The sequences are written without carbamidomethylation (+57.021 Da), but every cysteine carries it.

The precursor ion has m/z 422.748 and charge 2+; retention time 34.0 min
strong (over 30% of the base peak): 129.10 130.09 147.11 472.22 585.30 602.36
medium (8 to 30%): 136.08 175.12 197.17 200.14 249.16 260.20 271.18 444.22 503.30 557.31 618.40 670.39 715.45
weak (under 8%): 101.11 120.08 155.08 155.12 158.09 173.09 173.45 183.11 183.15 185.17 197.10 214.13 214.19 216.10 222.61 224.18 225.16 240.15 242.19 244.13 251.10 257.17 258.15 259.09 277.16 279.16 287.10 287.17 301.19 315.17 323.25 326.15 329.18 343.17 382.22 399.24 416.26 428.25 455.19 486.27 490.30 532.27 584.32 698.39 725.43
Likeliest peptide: GREEILK, probability 70% / something else, probability 30%
Assignments: Imm-K at 101.11; y1-H2O at 129.10; y1-NH3 at 130.09; y1 at 147.11; b2-NH3 at 197.10; b2 at 214.13; y2-H2O at 242.19; y2 at 260.20; b3-NH3 at 326.15; b3 at 343.17; a4 at 444.22; b4-NH3 at 455.19; b4 at 472.22; a5 at 557.31; b5 at 585.30; a6 at 670.39; b6 at 698.39

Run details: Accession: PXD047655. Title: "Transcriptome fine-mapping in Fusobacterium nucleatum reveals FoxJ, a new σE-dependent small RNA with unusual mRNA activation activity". organism=Fusobacterium nucleatum subsp. nucleatum ATCC 23726. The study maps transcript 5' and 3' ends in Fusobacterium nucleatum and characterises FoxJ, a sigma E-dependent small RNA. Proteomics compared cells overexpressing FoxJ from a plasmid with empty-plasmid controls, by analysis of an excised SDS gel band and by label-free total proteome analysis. Sample conditions: strain: ATCC 23726; material: cells; genome: NZ_CP028109.1. The peptides result from digestion with trypsin. Instrument: Orbitrap Fusion, HCD.